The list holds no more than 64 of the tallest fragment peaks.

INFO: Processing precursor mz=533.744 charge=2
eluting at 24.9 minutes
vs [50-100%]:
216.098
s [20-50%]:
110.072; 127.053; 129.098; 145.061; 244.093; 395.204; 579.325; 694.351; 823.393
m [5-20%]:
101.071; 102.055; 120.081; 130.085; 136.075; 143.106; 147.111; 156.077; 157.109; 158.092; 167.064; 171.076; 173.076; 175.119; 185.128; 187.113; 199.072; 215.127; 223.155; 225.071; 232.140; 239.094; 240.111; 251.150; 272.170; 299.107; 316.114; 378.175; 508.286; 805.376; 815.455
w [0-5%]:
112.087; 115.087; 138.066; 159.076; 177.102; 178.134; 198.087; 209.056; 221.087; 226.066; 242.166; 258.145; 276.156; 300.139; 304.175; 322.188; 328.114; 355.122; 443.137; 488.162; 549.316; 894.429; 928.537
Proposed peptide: [Carbamidomethyl]-DAEDAIYGR
Certainty: favoured, 70%
Not ruled out: D[Carbamidomethyl]AEDAIYGR, outside chance, 20%
From protein: Serine/arginine-rich splicing factor 9 (SRSF9, Q13242); Taxon: Homo sapiens; Measured neutral mass: 1065.473 Da
Explained peaks (best match): a2 = 216.098; y7 = 823.393; a1 = 145.061; y5 = 579.325; y6 = 694.351; b2 = 244.093; y3 = 395.204; y1 = 175.119; y4 = 508.286; y2 = 232.140; immonium Y = 136.075; y3-17 = 378.175; immonium E = 102.055; y1-17 = 158.092; int AI = 185.128; y1-18 = 157.109; int AED = 316.114; y7-18 = 805.376; y8 = 894.429; b4 = 488.162; b3-18 = 355.122; immonium R-17 = 112.087

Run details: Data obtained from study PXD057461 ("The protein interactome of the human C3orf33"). The sample was prepared from Homo sapiens. The study maps the protein interaction partners of the poorly characterised human protein C3orf33. U2OS cells stably expressing C3orf33 with an N-terminal or C-terminal 3xFlag tag were used for anti-Flag affinity purification followed by mass spectrometry. Conditions of this sample: strain: U2OS; material: cells; genotype: stable expression of 3xFlag-tagged C3orf33; treatment: anti-Flag affinity purification; medium: DMEM high glucose with 10% FBS; extract: anti-Flag bead eluate (3xFlag peptide competition). Proteins were proteolysed with trypsin. The instrument in this experiment was Q Exactive.